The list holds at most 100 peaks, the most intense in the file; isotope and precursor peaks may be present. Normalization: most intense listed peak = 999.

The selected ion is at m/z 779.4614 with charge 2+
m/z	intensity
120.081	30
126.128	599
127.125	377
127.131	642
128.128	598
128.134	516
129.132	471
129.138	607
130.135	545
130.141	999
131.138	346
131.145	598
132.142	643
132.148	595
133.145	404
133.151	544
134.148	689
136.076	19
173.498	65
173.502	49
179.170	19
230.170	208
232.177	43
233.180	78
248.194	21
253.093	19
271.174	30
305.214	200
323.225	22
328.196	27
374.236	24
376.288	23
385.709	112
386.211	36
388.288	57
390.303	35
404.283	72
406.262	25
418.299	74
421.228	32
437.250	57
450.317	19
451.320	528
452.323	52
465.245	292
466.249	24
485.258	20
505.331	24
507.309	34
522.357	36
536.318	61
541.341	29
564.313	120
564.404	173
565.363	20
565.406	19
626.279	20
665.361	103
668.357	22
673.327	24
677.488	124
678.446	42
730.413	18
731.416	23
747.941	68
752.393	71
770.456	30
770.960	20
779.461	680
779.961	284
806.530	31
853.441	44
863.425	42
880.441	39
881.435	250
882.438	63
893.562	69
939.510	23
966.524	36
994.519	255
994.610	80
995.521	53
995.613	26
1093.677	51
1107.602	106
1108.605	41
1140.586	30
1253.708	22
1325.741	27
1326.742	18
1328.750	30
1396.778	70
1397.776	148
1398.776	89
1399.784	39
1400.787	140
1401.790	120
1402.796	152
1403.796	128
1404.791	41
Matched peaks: {"451.320": "y1 +K[TMTpro]", "564.404": "y2 +L", "677.488": "y3 +L", "806.530": "y4 +E", "893.562": "y5 +S", "994.610": "y6 +T", "1093.677": "y7 +V", "465.245": "b1 +[TMTpro]-C[Carbamidomethyl]", "564.313": "b2 +V", "665.361": "b3 +T", "752.393": "b4 +S", "881.435": "b5 +E", "994.519": "b6 +L", "1107.602": "b7 +L", "863.425": "b5-H2O", "437.250": "a1", "536.318": "a2", "853.441": "a5", "966.524": "a6", "770.456": "p-H2O++", "779.461": "p++", "305.214": "cleaved tag", "126.128": "reporter", "127.125": "reporter", "127.131": "reporter", "128.128": "reporter", "128.134": "reporter", "129.132": "reporter", "129.138": "reporter", "130.135": "reporter", "130.141": "reporter", "131.138": "reporter", "131.145": "reporter", "132.142": "reporter", "132.148": "reporter", "133.145": "reporter", "133.151": "reporter", "134.148": "reporter", "452.323": "y1 13C", "466.249": "b1 13C", "565.406": "y2 13C", "770.960": "p-H2O++ 13C", "779.961": "p++ 13C", "882.438": "b5 13C", "995.521": "b6 13C", "995.613": "y6 13C", "1108.605": "b7 13C"}
Proposed sequence: [TMTpro]-C[Carbamidomethyl]VTSELLK[TMTpro]
Posterior probability: 99%
Precursor error: -0.7 ppm | Intensity explained: 83% | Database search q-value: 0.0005 | Protein: Eukaryotic translation initiation factor 3 subunit G (Eif3g, Q5RK09) | Residues: 25-32 | Protein's organism: Rattus norvegicus | Precursor neutral mass: 1556.908 Da | Order taken from the database: none

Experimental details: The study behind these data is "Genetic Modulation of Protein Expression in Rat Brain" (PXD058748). Origin (species): Rattus norvegicus. Sample conditions: material: whole brain. Protease used: trypsin. For these measurements the instrument was Orbitrap Fusion and fragmentation was done by HCD.